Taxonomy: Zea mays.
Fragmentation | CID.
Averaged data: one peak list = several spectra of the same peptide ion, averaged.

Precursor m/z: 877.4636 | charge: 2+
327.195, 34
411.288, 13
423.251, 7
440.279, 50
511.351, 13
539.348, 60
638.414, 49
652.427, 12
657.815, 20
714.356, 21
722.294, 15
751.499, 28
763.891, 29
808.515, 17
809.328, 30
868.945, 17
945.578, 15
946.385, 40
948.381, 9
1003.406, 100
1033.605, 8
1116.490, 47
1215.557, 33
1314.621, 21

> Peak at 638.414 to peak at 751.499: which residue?
They sit 113.085 apart, and that matches leucine or isoleucine (L/I) (residue mass 113.084).

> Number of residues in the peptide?
16 residues.

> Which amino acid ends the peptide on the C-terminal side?
Residue: arginine (R).

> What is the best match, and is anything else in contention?
VQVIVVIGHSC(cam)C(cam)GGIR, probability 0.99

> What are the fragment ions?
b3 = 327.195, internal VIVV = 411.288, b4-NH3 = 423.251, b4 = 440.279, a5 = 511.351, b5 = 539.348, b6 = 638.414, y12^2 = 657.815, y13^2 = 714.356, y6 = 722.294, b7 = 751.499, y14^2 = 763.891, b8 = 808.515, y7 = 809.328, prec-NH3^2 = 868.945, b9 = 945.578, y8 = 946.385, y9 = 1003.406, y10 = 1116.490, y11 = 1215.557, y12 = 1314.621